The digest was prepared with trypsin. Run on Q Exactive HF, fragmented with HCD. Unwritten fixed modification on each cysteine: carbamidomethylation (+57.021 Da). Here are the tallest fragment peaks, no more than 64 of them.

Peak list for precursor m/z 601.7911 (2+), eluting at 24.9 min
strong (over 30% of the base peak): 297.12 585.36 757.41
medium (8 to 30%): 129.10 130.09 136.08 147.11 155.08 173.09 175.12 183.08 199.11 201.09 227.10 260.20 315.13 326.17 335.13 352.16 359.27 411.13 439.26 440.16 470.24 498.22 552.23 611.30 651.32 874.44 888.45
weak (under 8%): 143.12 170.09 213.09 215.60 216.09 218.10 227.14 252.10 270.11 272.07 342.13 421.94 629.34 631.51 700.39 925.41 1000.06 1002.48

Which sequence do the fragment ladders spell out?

The precursor is at m/z 601.7911, its charge is 2+, and its neutral mass is 1201.568 Da.

The y series goes from the C-terminus, and its starting value is water plus a proton (19.018):
y1 147.11: +128.09 = K
y2 260.20: +113.09 = L/I
y3 359.27: +99.07 = V
y5 585.36: +226.09 = possibly E + P (order not shown)
y6 700.39: +115.03 = D
y7 757.41: +57.02 = G
y8 888.45: +131.04 = M
y9 1002.48: +114.03 = N
Taking the last y ion from MH+ leaves 200.09 = possibly A + E (order not shown)

From the N-terminus, the b series, with one proton (1.007) as its origin:
b2 201.09: +200.08 = possibly A + E (order not shown)
b3 315.13: +114.04 = N

Result: [gap 200.08]NMGD[gap 226.09]VLK, incomplete where a mass is shown. L is written for L/I.

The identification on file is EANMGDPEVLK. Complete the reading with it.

EA accounts for the 200.08 gap (calc. 200.080).
PE accounts for the 226.09 gap (calc. 226.095).
Whole peptide: calculated 1201.565 Da, measured 1201.568.

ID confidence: high
Identified fragments:
  147.11 y1
  260.20 y2
  359.27 y3
  585.36 y5
  700.39 y6
  757.41 y7
  888.45 y8
  1002.48 y9
  201.09 b2
  315.13 b3
  129.10 y1-H2O
  130.09 y1-NH3
  183.08 b2-H2O
  297.12 b3-H2O
  173.09 a2
  199.11 int. PE-CO
  213.09 int. DP
  227.10 int. PE
  270.11 int. GDP
  326.17 int. PEV
  342.13 int. DPE
  439.26 int. PEVL